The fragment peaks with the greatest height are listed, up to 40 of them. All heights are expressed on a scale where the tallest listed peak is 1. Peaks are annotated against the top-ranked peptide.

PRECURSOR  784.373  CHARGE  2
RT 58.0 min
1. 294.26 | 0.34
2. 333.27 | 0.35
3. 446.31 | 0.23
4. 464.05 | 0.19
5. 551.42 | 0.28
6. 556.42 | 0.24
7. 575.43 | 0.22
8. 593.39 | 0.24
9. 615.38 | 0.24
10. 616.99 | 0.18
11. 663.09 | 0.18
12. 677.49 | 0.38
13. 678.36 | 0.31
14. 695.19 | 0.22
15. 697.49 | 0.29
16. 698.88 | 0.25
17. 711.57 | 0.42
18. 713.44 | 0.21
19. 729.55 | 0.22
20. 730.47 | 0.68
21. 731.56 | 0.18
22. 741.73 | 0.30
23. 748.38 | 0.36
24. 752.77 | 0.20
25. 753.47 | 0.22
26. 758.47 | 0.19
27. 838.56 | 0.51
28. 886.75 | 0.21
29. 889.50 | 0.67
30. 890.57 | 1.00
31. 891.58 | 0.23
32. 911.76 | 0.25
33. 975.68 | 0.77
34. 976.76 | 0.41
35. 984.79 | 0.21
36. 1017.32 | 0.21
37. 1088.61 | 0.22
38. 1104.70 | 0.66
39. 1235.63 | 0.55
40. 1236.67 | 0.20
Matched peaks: 333.27 (y2 +WK), 551.42 (y4 +AF), 838.56 (y7 +SSL), 975.68 (y8 +H), 1104.70 (y9 +E), 616.99 (y10 2+ +K), 593.39 (b4), 730.47 (b5 +H), 1088.61 (b9), 1235.63 (b10 +F), 711.57 (b11 2+ +W), 446.31 (b3-H2O), 575.43 (b4-H2O), 713.44 (b5-NH3), 731.56 (b5 M+1), 976.76 (y8 M+1), 1236.67 (b10 M+1)
Best match: (fo)-C(cam)FKEHSSLAFWK (confidence 0.85)
Matched intensity: 48%
Cleavages seen: 8 of 11
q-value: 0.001
Protein: Beta-2-glycoprotein 1 (APOH, P02749)
Residues: 325-336
Taxon: Homo sapiens
Neutral mass: 1566.731 Da
Order not fixed by the main ion series: C1-F2, S6-L8

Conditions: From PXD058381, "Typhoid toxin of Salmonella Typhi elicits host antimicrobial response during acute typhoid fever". Source species: Homo sapiens. Recorded for this sample: material: blood plasma, immunodepleted of 14 abundant proteins. Protein cleavage by trypsin. The instrument was LTQ Orbitrap Elite, and the fragmentation method was CID. Expect fragment mass errors of up to 0.5 m/z.